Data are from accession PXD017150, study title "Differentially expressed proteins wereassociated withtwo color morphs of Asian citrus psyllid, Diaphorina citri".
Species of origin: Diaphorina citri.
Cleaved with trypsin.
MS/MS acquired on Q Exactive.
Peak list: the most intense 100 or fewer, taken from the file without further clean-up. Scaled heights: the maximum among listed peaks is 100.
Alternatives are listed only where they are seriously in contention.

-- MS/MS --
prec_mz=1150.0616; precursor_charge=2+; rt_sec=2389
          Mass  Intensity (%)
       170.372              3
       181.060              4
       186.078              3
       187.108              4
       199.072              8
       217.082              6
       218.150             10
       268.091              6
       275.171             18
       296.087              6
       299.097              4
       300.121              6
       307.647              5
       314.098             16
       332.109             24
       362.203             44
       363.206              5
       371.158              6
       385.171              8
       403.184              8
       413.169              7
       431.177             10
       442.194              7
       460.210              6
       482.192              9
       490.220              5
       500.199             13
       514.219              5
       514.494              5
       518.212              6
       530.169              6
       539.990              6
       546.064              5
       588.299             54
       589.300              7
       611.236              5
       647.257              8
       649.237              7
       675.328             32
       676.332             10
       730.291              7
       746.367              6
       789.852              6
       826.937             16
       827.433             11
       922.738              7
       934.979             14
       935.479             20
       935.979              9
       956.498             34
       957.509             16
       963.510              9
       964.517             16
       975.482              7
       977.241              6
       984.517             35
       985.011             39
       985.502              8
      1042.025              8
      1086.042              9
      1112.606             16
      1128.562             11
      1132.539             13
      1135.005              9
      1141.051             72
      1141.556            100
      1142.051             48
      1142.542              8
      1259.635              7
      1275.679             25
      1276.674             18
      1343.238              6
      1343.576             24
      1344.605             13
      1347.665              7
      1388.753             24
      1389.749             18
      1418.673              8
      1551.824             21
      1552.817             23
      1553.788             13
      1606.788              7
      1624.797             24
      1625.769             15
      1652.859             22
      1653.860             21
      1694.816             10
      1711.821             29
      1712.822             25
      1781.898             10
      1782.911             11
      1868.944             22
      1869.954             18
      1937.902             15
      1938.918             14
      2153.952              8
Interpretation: ESDVSETYIYRPLASPESGAK
Reliability: 0.99
Other possibilities: none close
PTMs: none
Molecular formula: C100H155N25O37
Precursor mass error: +3.1 ppm
Backbone bonds with an ion: 16 of 20
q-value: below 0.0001
Peak assignments:
187.108	VS internal
199.072	b2-H2O
217.082	b2
218.150	y2
275.171	y3
314.098	b3-H2O
332.109	b3
362.203	y4
363.206	y4 13C
371.158	PESG internal
385.171	ASPE internal
403.184	a4
413.169	b4-H2O
431.177	b4
442.194	PESGA internal
500.199	b5-H2O
518.212	b5
588.299	y6
589.300	y6 13C
647.257	b6
675.328	y7
676.332	y7 13C
730.291	b7-H2O
746.367	y8
826.937	y15++
827.433	y15++ 13C
934.979	y17++
935.479	y17++ 13C
935.979	y17++ 13C2
956.498	y10
957.509	y10 13C
984.517	y18++
985.011	y18++ 13C
1042.025	y19++
1112.606	y11
1141.051	p-H2O++
1141.556	p-H2O++ 13C
1142.051	p-H2O++ 13C2
1275.679	y12
1276.674	y12 13C
1388.753	y13
1389.749	y13 13C
1551.824	y14
1552.817	y14 13C
1606.788	b14-H2O
1624.797	b14
1652.859	y15
1653.860	y15 13C
1694.816	b15-NH3
1711.821	b15
1712.822	b15 13C
1781.898	y16
1782.911	y16 13C
1868.944	y17
1869.954	y17 13C
1937.902	b17
1938.918	b17 13C